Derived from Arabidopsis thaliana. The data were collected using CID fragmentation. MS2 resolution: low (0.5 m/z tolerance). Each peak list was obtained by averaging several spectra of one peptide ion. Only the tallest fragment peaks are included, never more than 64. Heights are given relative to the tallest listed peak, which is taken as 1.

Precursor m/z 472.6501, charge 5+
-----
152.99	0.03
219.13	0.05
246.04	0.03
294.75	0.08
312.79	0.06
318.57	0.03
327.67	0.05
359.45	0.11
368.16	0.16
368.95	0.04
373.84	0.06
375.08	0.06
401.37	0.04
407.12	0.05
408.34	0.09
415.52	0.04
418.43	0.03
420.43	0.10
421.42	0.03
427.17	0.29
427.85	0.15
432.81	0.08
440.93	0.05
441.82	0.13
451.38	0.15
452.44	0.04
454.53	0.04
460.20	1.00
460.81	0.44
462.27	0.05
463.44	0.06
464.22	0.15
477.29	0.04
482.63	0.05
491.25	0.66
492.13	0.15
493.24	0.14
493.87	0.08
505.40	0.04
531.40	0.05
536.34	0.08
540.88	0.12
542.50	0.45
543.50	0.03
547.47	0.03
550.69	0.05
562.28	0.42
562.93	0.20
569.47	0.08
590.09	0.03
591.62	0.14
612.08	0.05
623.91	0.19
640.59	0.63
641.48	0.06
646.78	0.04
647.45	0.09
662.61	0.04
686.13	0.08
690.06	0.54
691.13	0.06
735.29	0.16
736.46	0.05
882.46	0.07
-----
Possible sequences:
#1 [iTRAQ8plex]-DAPM[Oxidation]FVVGVNEHEYK[iTRAQ8plex], 99%
Elemental formula: C92[13C]14H163N25[15N]2O31S
Calculated mass: 2358.2139 Da
Intensity explained: 63%
Cleavages seen: 10 of 14
Residues whose order the peaks leave open: N10-Y14
Peak labels: b4 2+ at 368.16, y7 3+ at 408.34, b1 at 420.43, b1 13C at 421.42, b5 2+ at 441.82, y1 at 451.38, y1 13C at 452.44, y9 3+ at 460.20, b2 at 491.25, b2 13C at 492.13, b7 2+ at 540.88, y11 3+ at 542.50, y6 2+ at 562.28, b8 2+ at 569.47, y12 3+ at 591.62, y7 2+ at 612.08, y13 3+ at 623.91, y8 2+ at 640.59, y14 3+ at 647.45, y9 2+ at 690.06, b4 at 735.29, b4 13C at 736.46, b5 at 882.46